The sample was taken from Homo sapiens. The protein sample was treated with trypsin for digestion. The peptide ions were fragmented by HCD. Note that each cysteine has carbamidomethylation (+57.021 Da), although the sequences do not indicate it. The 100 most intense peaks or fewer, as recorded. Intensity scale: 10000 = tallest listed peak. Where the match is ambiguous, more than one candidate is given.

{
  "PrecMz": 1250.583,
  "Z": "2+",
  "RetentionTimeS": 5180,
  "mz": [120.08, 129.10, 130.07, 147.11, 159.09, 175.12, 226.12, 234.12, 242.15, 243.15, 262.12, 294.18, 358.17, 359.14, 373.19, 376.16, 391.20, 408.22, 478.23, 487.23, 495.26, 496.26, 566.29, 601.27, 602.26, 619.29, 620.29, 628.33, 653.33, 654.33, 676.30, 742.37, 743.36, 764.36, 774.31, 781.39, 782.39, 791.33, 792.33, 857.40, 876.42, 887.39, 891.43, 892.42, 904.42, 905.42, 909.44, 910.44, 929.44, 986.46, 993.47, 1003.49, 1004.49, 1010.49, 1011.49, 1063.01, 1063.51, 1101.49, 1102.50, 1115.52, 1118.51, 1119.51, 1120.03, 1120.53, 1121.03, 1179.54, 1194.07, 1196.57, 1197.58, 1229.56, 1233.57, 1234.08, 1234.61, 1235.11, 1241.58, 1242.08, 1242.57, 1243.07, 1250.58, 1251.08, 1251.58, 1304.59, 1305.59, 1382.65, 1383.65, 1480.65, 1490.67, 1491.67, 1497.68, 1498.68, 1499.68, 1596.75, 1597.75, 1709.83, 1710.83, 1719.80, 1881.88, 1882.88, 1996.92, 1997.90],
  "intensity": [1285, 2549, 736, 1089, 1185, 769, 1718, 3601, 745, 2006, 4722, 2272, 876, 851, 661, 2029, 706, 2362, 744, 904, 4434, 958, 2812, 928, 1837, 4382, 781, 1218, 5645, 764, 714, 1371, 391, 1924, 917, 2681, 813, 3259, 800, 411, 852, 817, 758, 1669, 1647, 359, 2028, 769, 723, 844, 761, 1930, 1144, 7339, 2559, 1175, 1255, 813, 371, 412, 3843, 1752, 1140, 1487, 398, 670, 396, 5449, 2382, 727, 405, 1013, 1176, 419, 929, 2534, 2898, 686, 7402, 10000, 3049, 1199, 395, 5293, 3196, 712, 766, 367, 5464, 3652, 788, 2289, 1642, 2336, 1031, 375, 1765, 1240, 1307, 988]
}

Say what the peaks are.
y1+ +K 147.11; y2+ +F 294.18; y3+ +N 408.22; y4+ +S 495.26; y5+ +A 566.29; y6+ +S 653.33; y7+ +Q 781.39; y8+ +Q 909.44; y9+ +T 1010.49; y10+ +W 1196.57; y11+ +W 1382.65; y12+ +D 1497.68; y13+ +V 1596.75; y14+ +L 1709.83; y16+ +GD 1881.88; y17+ +D 1996.92; y18++ +K 1063.01; y19++ +N 1120.03; b2+ +NF 262.12; b3+ +N 376.16; b5+ +KD 619.29; b6+ +G 676.30; b7+ +D 791.33; b8+ +L 904.42; b9+ +V 1003.49; b10+ +D 1118.51; b11+ +W 1304.59; b12+ +W 1490.67; y1-H2O+ 129.10; y3-NH3+ 391.20; y4-NH3+ 478.23; y7-NH3+ 764.36; y8-H2O+ 891.43; y8-NH3+ 892.42; y9-NH3+ 993.47; y10-NH3+ 1179.54; y12-NH3+ 1480.65; b3-NH3+ 359.14; b4-NH3+ 487.23; b5-H2O+ 601.27; b5-NH3+ 602.26; b7-NH3+ 774.31; b8-NH3+ 887.39; b9-NH3+ 986.46; b10-NH3+ 1101.49; a2+ 234.12; a8+ 876.42; parent-H2O++ 1241.58; parent-NH3++ 1242.08; parent++ 1250.58; int. NK 243.15; int. NKD 358.17; immonium F 120.08; immonium W 159.09; y4+ isotope 496.26; b5+ isotope 620.29; y6+ isotope 654.33; y7+ isotope 782.39; b7+ isotope 792.33; b8+ isotope 905.42; y8+ isotope 910.44; b9+ isotope 1004.49; y9+ isotope 1011.49; y18++ isotope 1063.51; b10-NH3+ isotope 1102.50; b10+ isotope 1119.51; y19++ isotope 1120.53; y19++ 2nd isotope 1121.03; y10+ isotope 1197.58; parent-NH3++ isotope 1242.57; parent-NH3++ 2nd isotope 1243.07; parent++ isotope 1251.08; parent++ 2nd isotope 1251.58; b11+ isotope 1305.59; y11+ isotope 1383.65; b12+ isotope 1491.67; y12+ isotope 1498.68; y12+ 2nd isotope 1499.68; y13+ isotope 1597.75; y14+ isotope 1710.83; y16+ isotope 1882.88

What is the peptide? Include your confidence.
NFNKDGDLVDWWTQQSASNFK, almost certain, 99%

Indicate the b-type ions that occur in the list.
b2, b3, b5, b6, b7, b8, b9, b10, b11 and b12.

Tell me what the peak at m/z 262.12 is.
Identity of m/z 262.12: b2+ - the first 2 residues (NF), charge 1+.

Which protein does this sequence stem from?
Neprilysin (MME, P08473), residues 596 to 616.